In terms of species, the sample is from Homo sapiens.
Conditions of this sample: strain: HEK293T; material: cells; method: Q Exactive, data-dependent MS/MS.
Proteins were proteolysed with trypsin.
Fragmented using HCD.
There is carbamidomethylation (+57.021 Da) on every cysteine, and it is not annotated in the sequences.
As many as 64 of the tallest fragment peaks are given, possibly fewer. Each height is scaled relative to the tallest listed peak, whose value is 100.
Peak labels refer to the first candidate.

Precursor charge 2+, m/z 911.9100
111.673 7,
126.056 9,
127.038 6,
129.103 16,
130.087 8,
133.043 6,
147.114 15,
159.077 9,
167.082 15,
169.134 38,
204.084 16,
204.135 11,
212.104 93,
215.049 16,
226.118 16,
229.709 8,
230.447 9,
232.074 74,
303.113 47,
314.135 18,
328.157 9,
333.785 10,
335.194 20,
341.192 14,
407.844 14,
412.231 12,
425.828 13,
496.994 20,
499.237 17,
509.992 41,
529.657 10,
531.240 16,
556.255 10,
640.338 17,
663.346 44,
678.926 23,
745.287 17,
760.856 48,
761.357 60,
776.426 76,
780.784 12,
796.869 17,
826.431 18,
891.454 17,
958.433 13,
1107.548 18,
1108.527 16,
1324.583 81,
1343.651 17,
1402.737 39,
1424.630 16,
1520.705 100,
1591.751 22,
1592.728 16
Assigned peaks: 147.114 = y1; 335.194 = y3; 663.346 = y6; 776.426 = y7; 891.454 = y8; 1107.548 = y10; 1324.583 = y12; 1520.705 = y14; 760.856 = y14++; 1591.751 = y15; 232.074 = b2; 303.113 = b3; 499.237 = b5; 556.255 = b6; 129.103 = y1-H2O; 130.087 = y1-NH3; 204.084 = a2; 133.043 = Imm-C(cam); 761.357 = y14++ isotope
Candidate: ACAPVGCSEDLGRDSTK
Match confidence: 99%
Mods: only the fixed ones; Molecular formula: C71H119N23O29S2; Monoisotopic mass: 1821.7985 Da; Mass error: +3.8 ppm; Bonds covered: 10 of 16; From protein: 5-azacytidine-induced protein 2 (AZI2, Q9H6S1); Residues: 256-272; Organism: Homo sapiens; Precursor neutral mass: 1821.805 Da; Residues whose order the peaks leave open: A1-C2, P4-V5, S8-E9, G12-D14, S15-T16